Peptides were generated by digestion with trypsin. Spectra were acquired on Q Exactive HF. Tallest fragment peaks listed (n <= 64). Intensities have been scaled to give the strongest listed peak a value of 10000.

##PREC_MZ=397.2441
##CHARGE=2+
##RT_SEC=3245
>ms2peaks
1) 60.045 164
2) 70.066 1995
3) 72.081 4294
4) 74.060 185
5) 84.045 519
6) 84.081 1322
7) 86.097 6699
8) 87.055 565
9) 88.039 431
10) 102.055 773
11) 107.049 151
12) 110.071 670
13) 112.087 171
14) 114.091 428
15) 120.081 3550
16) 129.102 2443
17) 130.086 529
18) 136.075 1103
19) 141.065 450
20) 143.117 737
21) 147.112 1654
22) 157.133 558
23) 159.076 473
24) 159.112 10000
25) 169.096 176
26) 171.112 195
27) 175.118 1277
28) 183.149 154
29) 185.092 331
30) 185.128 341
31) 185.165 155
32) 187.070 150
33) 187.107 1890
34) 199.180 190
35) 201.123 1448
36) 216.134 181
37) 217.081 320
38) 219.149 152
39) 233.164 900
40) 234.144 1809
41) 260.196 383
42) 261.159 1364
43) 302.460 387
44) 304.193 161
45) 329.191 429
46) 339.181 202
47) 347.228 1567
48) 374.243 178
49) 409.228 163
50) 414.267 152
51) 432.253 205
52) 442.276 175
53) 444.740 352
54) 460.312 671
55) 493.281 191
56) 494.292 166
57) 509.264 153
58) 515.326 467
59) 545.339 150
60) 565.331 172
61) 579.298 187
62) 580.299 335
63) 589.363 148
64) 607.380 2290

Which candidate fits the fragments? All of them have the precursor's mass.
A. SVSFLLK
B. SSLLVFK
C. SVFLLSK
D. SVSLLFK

C: SVFLLSK. Matches among the b and y ions: 5 for A, 1 for B, 7 for C and 4 for D.

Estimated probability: 0.99
Interpreted peaks: 60.045 -> a1+, 72.081 -> V immonium, 84.081 -> K-NH3 immonium, 86.097 -> L/I immonium, 120.081 -> F immonium, 129.102 -> y1-H2O+, 130.086 -> y1-NH3+, 147.112 -> y1+, 159.112 -> a2+, 169.096 -> b2-H2O+, 187.107 -> b2+, 201.123 -> int LS, 216.134 -> y2-H2O+, 233.164 -> int FL-CO, 234.144 -> y2+, 261.159 -> int FL, 304.193 -> y5++, 347.228 -> y3+, 374.243 -> int FLL, 460.312 -> y4+, 589.363 -> y5-H2O+, 607.380 -> y5+